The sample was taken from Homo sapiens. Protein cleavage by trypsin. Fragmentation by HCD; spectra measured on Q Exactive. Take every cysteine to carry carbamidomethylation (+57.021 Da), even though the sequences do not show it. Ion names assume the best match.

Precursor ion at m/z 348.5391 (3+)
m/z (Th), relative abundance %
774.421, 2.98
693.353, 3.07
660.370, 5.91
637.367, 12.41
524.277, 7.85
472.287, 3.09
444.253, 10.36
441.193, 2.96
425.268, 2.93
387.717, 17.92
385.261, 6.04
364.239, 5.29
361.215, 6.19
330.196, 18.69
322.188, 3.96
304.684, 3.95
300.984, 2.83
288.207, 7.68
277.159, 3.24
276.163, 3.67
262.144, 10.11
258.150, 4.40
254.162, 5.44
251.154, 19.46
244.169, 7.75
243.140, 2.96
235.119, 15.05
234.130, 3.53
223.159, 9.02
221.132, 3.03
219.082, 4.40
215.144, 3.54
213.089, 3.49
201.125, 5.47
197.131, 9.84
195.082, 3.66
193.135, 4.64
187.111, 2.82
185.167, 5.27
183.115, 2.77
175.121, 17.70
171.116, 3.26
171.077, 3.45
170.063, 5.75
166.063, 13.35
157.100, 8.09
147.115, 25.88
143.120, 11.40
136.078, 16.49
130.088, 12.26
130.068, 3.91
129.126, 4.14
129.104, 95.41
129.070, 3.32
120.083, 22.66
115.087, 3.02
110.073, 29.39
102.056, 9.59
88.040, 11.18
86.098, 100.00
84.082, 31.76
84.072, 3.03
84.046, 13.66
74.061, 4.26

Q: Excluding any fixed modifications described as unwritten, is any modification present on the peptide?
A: None to report.

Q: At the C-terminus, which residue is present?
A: Lysine, K.

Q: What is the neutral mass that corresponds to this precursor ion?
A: From (m/z − 1.00728) × 3 we get 1042.595 Da.

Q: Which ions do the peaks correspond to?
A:
147.115	y(1) +K
74.061	y(1)^2
262.144	y(2) +D
361.215	y(3) +V
524.277	y(4) +Y
637.367	y(5) +I
774.421	y(6) +H
387.717	y(6)^2
444.253	y(7)^2 +I
157.100	b(2) +GV
130.088	y(1)-17
129.104	a(2)
223.159	int(IH-28)
251.154	int(IH)
277.159	int(IY)
364.239	int(IHI)
84.082	immonium K-17
86.098	immonium L/I
88.040	immonium D
110.073	immonium H
136.078	immonium Y

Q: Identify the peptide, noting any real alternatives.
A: GVIHIYVDK [0.99]